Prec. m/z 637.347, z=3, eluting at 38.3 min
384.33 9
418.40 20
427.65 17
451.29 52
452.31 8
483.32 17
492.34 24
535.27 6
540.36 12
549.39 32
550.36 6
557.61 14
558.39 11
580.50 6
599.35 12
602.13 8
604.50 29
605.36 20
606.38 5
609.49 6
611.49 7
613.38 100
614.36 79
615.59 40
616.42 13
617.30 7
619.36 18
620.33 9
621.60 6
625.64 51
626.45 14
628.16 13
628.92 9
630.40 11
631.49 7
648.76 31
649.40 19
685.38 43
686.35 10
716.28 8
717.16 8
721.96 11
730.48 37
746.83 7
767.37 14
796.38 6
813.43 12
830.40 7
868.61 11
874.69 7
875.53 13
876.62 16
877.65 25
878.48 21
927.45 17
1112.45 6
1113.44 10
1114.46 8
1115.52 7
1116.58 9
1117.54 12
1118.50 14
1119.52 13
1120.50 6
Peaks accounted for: 451.29 -> y(1) +K(tmtpro); 614.36 -> y(2) +Y; 685.38 -> y(3) +A; 813.43 -> y(4) +Q; 927.45 -> y(5) +N; 746.83 -> y(10)^2; 630.40 -> b(3) +(tmtpro)-LPD; 767.37 -> b(4) +H; 384.33 -> b(4)^2; 492.34 -> b(6)^2 +SE; 549.39 -> b(7)^2 +N; 613.38 -> b(8)^2 +Q; 648.76 -> b(9)^2 +A; 730.48 -> b(10)^2 +Y; 796.38 -> y(4)-NH3; 483.32 -> b(6)-H2O^2; 540.36 -> b(7)-H2O^2; 604.50 -> b(8)-H2O^2; 427.65 -> b(5)^2 or y(8)^3; 452.31 -> y(1) M+1; 686.35 -> y(3) M+1
Proposed peptide: (tmtpro)-LPDHSENQAYK(tmtpro)
Confidence: secure, 99%
Other candidates: nothing close
PTMs: a TMTpro tag on the N-terminus and a TMTpro tag on K11; Explained intensity: 51%; Order not fixed by the main ion series: P2-D3, S5-E6

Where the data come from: Biological source: Homo sapiens. Conditions of this sample: material: retina (macular punch inferior to fovea); mixed in multiplex: post-mortem interval 12 h and 18 h, 7 donors; fraction: high pH fraction 23% acetonitrile. Proteolytic enzyme: trypsin. Spectra were acquired by CID fragmentation; the instrument was Orbitrap Eclipse. Expect fragment mass errors of up to 0.5 m/z.